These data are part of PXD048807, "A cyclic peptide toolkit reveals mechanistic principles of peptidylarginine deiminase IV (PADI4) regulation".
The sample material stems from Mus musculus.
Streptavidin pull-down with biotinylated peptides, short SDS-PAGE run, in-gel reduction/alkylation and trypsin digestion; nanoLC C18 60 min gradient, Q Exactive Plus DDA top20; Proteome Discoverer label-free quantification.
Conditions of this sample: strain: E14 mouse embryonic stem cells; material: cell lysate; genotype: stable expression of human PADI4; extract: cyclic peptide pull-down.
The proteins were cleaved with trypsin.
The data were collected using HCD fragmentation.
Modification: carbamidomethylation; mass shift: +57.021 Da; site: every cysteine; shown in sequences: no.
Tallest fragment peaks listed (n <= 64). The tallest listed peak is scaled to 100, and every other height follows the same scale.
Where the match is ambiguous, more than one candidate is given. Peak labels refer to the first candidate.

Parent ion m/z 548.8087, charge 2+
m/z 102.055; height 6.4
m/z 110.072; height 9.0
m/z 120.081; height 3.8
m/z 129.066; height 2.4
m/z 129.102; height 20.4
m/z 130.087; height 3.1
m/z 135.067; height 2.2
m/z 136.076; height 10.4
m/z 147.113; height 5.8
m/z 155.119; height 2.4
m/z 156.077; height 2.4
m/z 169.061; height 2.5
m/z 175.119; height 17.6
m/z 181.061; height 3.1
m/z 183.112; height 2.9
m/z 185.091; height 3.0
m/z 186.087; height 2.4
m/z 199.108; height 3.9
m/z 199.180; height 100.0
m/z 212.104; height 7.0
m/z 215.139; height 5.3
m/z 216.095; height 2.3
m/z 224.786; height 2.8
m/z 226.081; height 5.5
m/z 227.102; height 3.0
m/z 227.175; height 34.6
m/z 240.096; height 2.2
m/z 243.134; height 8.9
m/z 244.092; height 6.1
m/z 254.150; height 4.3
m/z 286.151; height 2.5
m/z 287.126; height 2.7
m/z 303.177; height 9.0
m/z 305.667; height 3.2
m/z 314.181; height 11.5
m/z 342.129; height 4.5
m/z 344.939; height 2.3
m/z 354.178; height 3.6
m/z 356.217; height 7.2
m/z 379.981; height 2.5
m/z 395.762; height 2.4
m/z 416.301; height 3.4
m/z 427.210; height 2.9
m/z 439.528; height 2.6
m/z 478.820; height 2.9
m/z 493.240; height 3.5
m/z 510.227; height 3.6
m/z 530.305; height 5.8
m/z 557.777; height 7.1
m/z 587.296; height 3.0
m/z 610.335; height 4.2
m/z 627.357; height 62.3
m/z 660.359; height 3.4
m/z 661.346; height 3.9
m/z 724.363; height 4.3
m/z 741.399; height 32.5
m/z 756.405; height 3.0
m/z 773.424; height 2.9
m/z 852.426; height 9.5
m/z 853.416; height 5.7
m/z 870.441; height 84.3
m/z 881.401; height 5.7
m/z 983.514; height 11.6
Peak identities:
199.180: a2
870.441: y7
627.357: y5
227.175: b2
741.399: y6
175.119: y1
314.181: y5²⁺
852.426: y7-H2O
303.177: y2
243.134: IE internal
356.217: b3
212.104: NP internal
102.055: imm(E)
244.092: EN internal
530.305: y4
853.416: y7-NH3
226.081: EN-H2O internal
215.139: IE-CO internal
610.335: y5-NH3
305.667: y5-NH3²⁺
427.210: y7-NH3²⁺
286.151: y2-NH3
216.095: EN-CO internal
Putative IDs:
1) IIENPNIQR (99%)
Theoretical neutral mass: 1095.6037 Da
Share of listed intensity explained: 72%
Bond coverage: 6 of 8
Order not fixed by the main ion series: N6-I7